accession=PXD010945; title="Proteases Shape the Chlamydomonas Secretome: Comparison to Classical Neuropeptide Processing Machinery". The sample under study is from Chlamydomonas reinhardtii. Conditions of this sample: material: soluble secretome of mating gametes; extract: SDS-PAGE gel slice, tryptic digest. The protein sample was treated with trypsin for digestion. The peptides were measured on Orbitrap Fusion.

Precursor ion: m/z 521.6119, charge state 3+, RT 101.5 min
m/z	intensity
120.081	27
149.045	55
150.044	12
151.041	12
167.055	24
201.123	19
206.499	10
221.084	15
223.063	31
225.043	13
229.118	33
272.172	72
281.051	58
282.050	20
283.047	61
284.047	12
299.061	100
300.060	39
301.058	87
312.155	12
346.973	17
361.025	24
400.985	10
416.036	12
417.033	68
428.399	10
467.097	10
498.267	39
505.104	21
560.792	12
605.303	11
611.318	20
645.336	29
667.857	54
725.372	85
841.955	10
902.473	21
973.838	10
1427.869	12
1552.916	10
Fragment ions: 272.172 [y2 +PR] | 498.267 [y4 +PE] | 645.336 [y5 +F] | 902.473 [y7 +EK] | 560.792 [y9^2 +AF] | 611.318 [y10^2 +T] | 667.857 [y11^2 +L] | 725.372 [y12^2 +D] | 229.118 [b2 +ID] | 201.123 [a2] | 120.081 [immonium F]
Candidate sequences:
* IDLTAFEKFPEPR | high
Mods: none; Matched intensity: 34%; Backbone bonds with an ion: 8 of 12; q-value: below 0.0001; Species: Chlamydomonas reinhardtii; Precursor neutral mass: 1561.814 Da; Residues whose order the peaks leave open: A5-F6, E7-K8, P10-E11, P12-R13